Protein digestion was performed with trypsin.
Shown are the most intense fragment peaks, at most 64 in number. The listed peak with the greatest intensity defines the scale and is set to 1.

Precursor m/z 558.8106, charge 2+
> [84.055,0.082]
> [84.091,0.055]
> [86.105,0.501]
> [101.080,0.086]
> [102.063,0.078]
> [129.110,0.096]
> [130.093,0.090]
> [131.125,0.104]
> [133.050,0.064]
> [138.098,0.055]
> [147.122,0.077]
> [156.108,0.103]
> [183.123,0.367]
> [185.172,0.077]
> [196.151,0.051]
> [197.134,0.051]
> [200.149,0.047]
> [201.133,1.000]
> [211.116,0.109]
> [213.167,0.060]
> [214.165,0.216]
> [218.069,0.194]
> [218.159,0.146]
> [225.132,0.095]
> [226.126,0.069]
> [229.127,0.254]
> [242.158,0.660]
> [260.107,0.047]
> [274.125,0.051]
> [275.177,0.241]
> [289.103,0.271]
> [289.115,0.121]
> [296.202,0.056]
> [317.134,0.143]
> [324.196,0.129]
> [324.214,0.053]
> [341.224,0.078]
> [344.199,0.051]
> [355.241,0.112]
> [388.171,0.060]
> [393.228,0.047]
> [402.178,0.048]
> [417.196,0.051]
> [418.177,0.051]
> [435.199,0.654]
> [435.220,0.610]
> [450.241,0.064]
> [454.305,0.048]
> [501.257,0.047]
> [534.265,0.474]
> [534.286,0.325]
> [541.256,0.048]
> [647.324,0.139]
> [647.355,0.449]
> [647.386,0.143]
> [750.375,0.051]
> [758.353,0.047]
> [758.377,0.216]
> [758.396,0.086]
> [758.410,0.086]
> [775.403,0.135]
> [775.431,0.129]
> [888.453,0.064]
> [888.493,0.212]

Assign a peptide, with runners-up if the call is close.
EVLQIVC(cam)GAK (prob. 99%)

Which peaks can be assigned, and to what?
{"324.196": "b3-H2O", "418.177": "y4-NH3", "435.199": "y4", "534.265": "y5", "647.355": "y6", "758.396": "y7-NH3", "775.403": "y7", "888.493": "y8"}

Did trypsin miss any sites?
No missed sites.

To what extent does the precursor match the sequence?
Taking 558.8077 as the calculated m/z, the error equals +5.2 ppm.

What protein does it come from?
Phenylalanine--tRNA ligase beta subunit (pheT, P56145, Helicobacter pylori), residues 71 to 80.

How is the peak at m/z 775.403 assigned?
That peak, m/z 775.403, is y7: the last 7 residues (QIVCGAK), charge 1+.